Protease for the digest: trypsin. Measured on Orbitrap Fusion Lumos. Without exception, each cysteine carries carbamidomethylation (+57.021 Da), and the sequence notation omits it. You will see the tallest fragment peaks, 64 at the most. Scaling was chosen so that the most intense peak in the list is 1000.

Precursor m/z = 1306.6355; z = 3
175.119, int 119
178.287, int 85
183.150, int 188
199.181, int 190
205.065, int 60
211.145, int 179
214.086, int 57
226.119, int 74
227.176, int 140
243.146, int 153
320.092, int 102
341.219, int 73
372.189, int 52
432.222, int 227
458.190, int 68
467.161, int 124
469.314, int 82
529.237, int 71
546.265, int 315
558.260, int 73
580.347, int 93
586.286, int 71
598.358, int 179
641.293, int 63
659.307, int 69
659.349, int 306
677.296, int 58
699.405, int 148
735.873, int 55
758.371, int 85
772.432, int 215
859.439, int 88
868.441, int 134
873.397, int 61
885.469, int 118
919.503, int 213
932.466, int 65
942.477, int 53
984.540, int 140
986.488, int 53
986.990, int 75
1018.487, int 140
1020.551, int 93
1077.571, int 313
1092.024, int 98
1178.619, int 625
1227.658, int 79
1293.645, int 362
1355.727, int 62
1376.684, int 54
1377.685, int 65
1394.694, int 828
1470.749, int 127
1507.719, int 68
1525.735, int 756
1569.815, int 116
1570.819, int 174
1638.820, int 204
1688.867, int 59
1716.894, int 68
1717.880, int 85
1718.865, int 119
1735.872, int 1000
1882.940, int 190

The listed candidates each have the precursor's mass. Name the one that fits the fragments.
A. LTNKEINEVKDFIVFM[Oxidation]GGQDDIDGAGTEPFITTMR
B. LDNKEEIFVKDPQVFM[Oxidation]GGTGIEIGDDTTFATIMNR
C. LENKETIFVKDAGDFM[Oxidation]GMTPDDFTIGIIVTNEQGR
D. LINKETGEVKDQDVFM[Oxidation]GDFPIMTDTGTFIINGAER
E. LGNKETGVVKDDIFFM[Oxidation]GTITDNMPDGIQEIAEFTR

Candidate D: LINKETGEVKDQDVFM[Oxidation]GDFPIMTDTGTFIINGAER. Count of matched b and y ions: 3 for A, 1 for B, 2 for C, 32 for D and 1 for E.

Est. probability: 0.99
Assignments: 175.119 y1; 183.150 internal PI-CO; 199.181 a2; 205.065 internal M[Oxidation]G; 211.145 internal PI; 227.176 b2; 243.146 internal NK; 320.092 internal M[Oxidation]GD; 341.219 b3; 372.189 internal NKE; 432.222 y4; 458.190 internal DQDV; 467.161 internal FM[Oxidation]GD; 469.314 b4; 529.237 y5-NH3; 546.265 y5; 558.260 internal PIMTD; 580.347 b5-H2O; 598.358 b5; 659.307 internal PIMTDT; 659.349 y6; 699.405 b6; 735.873 b13++; 772.432 y7; 859.439 y16-H2O++; 868.441 y16++; 885.469 b8; 919.503 y8; 932.466 b16++; 984.540 b9; 1018.487 b18++; 1020.551 y9; 1077.571 y10; 1092.024 b19++; 1178.619 y11; 1227.658 b11; 1293.645 y12; 1355.727 b12; 1376.684 y13-H2O; 1377.685 y13-H2O M+1; 1394.694 y13; 1470.749 b13; 1507.719 y14-H2O; 1525.735 y14; 1569.815 b14; 1570.819 b14 M+1; 1638.820 y15; 1716.894 b15; 1735.872 y16; 1882.940 y17